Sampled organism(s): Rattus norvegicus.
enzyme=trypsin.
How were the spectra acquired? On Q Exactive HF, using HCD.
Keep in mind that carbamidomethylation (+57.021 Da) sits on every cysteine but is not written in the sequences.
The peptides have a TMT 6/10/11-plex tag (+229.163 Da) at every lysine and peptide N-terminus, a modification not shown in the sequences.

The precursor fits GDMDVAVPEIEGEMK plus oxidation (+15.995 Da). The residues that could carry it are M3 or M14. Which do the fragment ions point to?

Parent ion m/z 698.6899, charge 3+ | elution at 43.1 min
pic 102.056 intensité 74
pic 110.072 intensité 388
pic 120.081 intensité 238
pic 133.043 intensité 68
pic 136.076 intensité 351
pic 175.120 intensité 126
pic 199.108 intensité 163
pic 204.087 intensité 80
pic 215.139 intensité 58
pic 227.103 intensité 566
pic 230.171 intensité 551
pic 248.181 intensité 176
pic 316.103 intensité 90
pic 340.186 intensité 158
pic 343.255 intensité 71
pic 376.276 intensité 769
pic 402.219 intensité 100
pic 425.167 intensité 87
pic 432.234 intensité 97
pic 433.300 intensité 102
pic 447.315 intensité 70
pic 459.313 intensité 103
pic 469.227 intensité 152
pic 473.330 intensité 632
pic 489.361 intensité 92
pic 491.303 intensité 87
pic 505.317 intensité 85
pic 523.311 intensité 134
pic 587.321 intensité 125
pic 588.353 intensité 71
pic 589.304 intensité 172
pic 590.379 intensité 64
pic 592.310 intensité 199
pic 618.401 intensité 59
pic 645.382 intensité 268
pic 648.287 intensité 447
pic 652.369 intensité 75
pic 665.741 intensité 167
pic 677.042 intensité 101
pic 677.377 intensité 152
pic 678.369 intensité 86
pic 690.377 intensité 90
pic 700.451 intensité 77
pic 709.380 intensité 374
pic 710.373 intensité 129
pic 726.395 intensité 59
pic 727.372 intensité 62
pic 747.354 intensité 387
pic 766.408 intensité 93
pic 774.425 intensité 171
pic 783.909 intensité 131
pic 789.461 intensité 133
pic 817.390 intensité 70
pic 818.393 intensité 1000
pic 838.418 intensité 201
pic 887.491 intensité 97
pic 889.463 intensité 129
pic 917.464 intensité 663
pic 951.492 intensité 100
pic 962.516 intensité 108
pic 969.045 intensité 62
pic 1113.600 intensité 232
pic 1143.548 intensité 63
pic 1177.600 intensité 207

Result: site M14, GDMDVAVPEIEGEM[Oxidation]K. Evidence: b4 at 648.287, b6 at 818.393 and b7 at 917.464. Fits M14. Does not fit M3.

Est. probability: 99%
Peak annotations:
immonium E	102.06
intact tag	230.17
internal PEI	340.19
y1	376.28
b2	402.22
y2-CH4SO	459.31
internal PEIE	469.23
y2	523.31
y3-CH4SO	588.35
y8^2+	589.30
y4-CH4SO	645.38
b4	648.29
y4	709.38
b5	747.35
y5-CH4SO	774.43
b6	818.39
y5	838.42
a7	889.46
b7	917.46
y8-CH4SO	1113.60
b9	1143.55
y8	1177.60